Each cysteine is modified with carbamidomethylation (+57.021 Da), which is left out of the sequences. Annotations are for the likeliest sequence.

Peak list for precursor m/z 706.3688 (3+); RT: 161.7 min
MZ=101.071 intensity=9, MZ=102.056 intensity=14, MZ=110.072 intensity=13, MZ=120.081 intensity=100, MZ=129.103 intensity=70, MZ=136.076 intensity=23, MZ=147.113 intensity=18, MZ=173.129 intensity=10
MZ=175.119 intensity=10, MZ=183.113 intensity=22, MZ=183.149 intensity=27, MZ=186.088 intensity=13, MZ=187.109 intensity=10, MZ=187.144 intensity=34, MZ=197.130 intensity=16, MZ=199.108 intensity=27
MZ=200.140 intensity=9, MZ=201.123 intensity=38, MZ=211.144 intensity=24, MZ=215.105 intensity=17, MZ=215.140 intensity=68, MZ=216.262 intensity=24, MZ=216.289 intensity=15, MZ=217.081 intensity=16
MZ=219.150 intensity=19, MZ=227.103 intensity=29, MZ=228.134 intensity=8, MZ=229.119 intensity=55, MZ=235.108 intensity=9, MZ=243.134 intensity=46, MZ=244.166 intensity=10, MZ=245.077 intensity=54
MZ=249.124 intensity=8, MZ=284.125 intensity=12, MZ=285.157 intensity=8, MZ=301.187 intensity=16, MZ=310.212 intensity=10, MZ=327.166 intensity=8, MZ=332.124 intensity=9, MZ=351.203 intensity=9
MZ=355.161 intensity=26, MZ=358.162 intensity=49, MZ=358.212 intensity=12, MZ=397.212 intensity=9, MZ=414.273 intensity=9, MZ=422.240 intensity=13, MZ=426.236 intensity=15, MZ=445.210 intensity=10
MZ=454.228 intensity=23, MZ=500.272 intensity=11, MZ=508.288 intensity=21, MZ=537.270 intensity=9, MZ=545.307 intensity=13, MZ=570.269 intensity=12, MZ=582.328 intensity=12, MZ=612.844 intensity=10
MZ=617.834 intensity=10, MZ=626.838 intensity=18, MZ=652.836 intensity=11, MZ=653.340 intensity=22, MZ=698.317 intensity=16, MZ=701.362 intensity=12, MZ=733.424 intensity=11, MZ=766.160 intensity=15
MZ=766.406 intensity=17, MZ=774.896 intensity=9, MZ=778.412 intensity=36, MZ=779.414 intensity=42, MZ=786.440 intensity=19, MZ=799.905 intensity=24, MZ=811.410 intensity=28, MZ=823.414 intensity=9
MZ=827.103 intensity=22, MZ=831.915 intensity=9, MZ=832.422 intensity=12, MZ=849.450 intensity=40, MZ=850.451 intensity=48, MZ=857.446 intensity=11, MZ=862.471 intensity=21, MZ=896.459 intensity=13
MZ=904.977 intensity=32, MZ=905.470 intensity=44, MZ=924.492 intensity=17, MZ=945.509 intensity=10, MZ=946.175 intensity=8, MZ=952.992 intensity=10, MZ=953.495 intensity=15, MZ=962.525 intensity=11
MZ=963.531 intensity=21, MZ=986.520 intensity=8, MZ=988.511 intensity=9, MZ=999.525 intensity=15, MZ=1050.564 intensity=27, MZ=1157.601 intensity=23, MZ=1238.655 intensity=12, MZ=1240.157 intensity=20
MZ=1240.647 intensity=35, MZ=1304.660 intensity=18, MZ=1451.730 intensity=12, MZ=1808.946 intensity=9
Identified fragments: y_1 at 147.113 | y_2 at 244.166 | y_3 at 301.187 | y_4 at 414.273 | y_7 at 733.424 | y_8 at 862.471 | y_9 at 999.525 | y_9 2+ at 500.272 | y_11 at 1157.601 | y_12 at 1304.660 | y_12 2+ at 652.836 | y_13 at 1451.730 | y_14 2+ at 799.905 | y_15 2+ at 849.450 | y_1-H2O at 129.103 | y_7-H2O 2+ at 358.212 | immonium Q at 101.071 | immonium E at 102.056 | immonium H at 110.072 | immonium F at 120.081 | immonium Y at 136.076
Candidate sequences:
  KYQVFFFGTHETAFLGPK [0.99]
Monoisotopic mass: 2116.0782 Da | Mass error: +3.0 ppm | Share of listed intensity explained: 24% | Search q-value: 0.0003 | Protein's organism: Homo sapiens | Termini: one end was not made by the enzyme

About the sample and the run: The sample was prepared from Homo sapiens. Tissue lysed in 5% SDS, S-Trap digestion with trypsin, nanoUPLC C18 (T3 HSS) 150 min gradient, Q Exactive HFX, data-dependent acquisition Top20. The sample: material: brain tissue; clinical group: idiopathic Parkinson's disease. Proteolysis: trypsin. Fragmentation technique: HCD.